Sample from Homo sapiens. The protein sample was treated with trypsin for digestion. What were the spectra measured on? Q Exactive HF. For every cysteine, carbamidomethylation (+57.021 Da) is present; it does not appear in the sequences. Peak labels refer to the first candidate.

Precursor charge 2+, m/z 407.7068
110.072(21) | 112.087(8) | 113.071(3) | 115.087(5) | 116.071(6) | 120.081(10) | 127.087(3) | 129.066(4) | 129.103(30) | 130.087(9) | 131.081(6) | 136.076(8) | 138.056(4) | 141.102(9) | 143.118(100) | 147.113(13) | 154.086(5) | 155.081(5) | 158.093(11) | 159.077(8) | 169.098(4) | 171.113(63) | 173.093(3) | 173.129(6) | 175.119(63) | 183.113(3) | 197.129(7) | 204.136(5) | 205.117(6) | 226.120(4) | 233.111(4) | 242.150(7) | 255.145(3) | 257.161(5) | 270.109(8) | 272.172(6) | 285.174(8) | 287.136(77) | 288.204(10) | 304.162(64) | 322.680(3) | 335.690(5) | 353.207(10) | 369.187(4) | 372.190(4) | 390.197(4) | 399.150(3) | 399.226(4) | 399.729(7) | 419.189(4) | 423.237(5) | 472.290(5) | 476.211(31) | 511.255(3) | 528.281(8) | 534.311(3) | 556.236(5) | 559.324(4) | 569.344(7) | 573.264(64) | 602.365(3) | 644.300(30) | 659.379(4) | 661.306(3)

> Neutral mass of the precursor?
The expression (m/z − 1.00728) × 2 evaluates to 813.399 Da.

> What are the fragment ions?
175.12 (y1+ +R), 304.16 (y2+ +E), 419.19 (y3+ +D), 476.21 (y4+ +G), 573.26 (y5+ +P), 287.14 (y5++), 644.30 (y6+ +A), 171.11 (b2+ +GI), 242.15 (b3+ +A), 511.26 (b6+ +PGD), 158.09 (y1-NH3+), 556.24 (y5-NH3+), 143.12 (a2+), 127.09 (internal PG-CO), 141.10 (internal AP-CO), 155.08 (internal PG), 169.10 (internal AP), 226.12 (internal APG), 270.11 (internal PGD), 399.15 (internal PGDE), 112.09 (imm. R-NH3)

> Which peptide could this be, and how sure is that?
GIAPGDER
P(correct): 99%

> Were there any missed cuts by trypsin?
Count: 0.